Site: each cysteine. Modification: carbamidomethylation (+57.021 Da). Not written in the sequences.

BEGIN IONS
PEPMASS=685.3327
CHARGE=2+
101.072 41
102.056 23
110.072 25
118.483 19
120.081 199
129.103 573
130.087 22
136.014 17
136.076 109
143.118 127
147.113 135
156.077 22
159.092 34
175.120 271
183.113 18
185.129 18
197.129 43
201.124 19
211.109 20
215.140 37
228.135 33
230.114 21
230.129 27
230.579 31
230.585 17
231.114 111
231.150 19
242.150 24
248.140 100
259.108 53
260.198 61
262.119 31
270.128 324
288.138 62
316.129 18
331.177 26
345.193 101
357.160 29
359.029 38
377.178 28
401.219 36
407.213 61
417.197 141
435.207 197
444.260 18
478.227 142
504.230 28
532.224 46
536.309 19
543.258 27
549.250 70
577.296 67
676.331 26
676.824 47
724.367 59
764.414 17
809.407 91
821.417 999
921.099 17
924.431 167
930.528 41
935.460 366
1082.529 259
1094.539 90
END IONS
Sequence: [+27.9949]-MKFNPFVTSDR
Certainty: 80%
Not ruled out: MK[+27.9949]FNPFVTSDR (prob. 5%)
Protein match: Large ribosomal subunit protein uL24 (Rpl26, P61255)
Residues: 1-11
Neutral mass: 1368.651 Da
Matched peaks (best match):
821.417 → y7
935.460 → y8
270.128 → b2-H2O
175.120 → y1
1082.529 → y9
120.081 → Imm-F
435.207 → b3
478.227 → y4
417.197 → b3-H2O
549.250 → b4
577.296 → y5
288.138 → b2
407.213 → a3
724.367 → y6
676.824 → precursor-NH3++
532.224 → b4-NH3
262.119 → int(FN)
377.178 → y3
676.331 → precursor-H2O++
201.124 → int(VT)
183.113 → int(VT-H2O)

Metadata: Organism(s): Mus musculus. Proteolysis: trypsin. The mass spectrometer was Q Exactive HF. Fragments with a clear isotope pattern were recalculated as singly charged ions.